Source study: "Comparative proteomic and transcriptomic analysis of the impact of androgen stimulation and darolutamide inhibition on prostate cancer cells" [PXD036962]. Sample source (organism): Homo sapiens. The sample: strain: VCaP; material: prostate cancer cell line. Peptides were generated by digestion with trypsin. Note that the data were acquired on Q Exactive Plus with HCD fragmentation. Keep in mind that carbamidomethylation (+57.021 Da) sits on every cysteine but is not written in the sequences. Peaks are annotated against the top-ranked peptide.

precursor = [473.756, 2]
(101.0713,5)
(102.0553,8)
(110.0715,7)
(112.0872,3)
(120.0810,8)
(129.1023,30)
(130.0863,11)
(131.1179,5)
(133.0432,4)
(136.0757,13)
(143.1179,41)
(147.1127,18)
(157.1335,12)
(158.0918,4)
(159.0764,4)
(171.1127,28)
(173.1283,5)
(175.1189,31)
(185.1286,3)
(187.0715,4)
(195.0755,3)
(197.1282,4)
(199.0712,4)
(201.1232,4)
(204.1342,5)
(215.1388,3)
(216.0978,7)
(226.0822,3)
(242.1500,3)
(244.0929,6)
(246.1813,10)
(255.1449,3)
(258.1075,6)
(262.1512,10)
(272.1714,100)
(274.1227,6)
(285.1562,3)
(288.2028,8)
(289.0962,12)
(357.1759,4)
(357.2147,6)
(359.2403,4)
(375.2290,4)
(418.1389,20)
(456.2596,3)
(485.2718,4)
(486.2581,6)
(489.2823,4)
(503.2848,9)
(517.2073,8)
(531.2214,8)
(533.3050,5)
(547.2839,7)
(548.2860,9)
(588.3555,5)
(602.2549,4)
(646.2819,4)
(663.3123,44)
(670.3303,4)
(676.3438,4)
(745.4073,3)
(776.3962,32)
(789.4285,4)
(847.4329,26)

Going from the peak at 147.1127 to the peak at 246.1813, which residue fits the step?
The residue mass of valine (V) is 99.0684, which matches the gap of 99.0686.

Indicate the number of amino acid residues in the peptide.
Peptide length = 8 residues.

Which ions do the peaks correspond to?
147.11	y1+ +K
246.18	y2+ +V
503.28	y4+ +QE
663.31	y5+ +C
776.40	y6+ +I
847.43	y7+ +A
171.11	b2+ +VA
129.10	y1-H2O+
130.09	y1-NH3+
357.21	y3-H2O+
485.27	y4-H2O+
486.26	y4-NH3+
646.28	y5-NH3+
143.12	a2+
357.18	int QEV
418.14	int CQE
517.21	int CQEV
531.22	int ICQE
101.07	immonium Q
102.06	immonium E
133.04	immonium C(cam)

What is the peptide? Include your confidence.
VAICQEVK
Match confidence: 99%

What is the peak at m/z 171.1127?
It is b2+ at m/z 171.1127: the first 2 residues (VA), charge 1+.

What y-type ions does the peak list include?
y1, y2, y4, y5, y6 and y7.